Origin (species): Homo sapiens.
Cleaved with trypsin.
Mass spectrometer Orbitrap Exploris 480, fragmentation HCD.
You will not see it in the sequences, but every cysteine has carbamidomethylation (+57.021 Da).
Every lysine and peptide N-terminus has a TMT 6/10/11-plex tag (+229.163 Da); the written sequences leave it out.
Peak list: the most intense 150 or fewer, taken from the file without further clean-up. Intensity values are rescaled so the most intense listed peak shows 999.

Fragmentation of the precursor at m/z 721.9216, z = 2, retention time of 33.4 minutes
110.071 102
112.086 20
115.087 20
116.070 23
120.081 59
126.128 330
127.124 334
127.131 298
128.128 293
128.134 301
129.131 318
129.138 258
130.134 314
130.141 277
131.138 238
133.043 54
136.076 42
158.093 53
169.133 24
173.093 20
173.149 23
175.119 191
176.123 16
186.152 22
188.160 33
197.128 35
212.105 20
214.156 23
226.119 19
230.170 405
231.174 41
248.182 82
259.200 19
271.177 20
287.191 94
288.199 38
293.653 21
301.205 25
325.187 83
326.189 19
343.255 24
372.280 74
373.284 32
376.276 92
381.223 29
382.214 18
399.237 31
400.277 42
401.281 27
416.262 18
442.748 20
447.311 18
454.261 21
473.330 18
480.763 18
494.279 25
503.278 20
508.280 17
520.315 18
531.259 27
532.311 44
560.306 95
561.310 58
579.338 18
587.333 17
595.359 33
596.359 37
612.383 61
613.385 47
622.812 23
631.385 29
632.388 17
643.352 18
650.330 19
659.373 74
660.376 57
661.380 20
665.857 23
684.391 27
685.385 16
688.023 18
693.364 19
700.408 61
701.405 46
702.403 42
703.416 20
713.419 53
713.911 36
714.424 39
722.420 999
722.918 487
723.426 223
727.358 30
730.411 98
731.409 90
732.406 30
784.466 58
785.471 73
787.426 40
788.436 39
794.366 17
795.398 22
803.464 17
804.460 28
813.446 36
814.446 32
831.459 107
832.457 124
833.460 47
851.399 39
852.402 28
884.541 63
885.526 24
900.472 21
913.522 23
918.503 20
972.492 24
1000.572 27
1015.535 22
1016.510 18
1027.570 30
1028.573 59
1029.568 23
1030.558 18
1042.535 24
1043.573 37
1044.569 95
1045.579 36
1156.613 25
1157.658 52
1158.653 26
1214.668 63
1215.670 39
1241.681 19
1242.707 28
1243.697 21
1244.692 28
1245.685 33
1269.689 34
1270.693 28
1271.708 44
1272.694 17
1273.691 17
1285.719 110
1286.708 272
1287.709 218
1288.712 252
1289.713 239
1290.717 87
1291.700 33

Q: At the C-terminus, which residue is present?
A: Arginine, R.

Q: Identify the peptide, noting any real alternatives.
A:
#1 GLCVATPVQLR, very high

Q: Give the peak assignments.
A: y(1) +R (175.119) | y(3) +QL (416.262) | y(5) +PV (612.383) | y(7) +AT (784.466) | y(9) +CV (1043.573) | b(1) +G (287.191) | b(2) +L (400.277) | b(3) +C (560.306) | b(4) +V (659.373) | b(5) +A (730.411) | b(6) +T (831.459) | b(8) +PV (1027.570) | y(1)-NH3 (158.093) | y(2)-NH3 (271.177) | y(3)-NH3 (399.237) | y(5)-NH3 (595.359) | b(6)-H2O (813.446) | a(1) (259.200) | a(2) (372.280) | a(3) (532.311) | a(6) (803.464) | int PVQ (325.187) | imm. R-NH3 (112.086) | imm. C(cam) (133.043) | whole tag (230.170) | reporter ion (126.128) | reporter ion (127.124) | reporter ion (127.131) | reporter ion (128.128) | reporter ion (128.134) | reporter ion (129.131) | reporter ion (129.138) | reporter ion (130.134) | reporter ion (130.141) | reporter ion (131.138) | y(1) isotope (176.123) | whole tag isotope (231.174) | int PVQ isotope (326.189) | a(2) isotope (373.284) | b(3) isotope (561.310) | y(5) isotope (613.385) | b(4) isotope (660.376) | b(4) 2nd isotope (661.380) | b(5) isotope (731.409) | b(5) 2nd isotope (732.406) | b(6)-H2O isotope (814.446)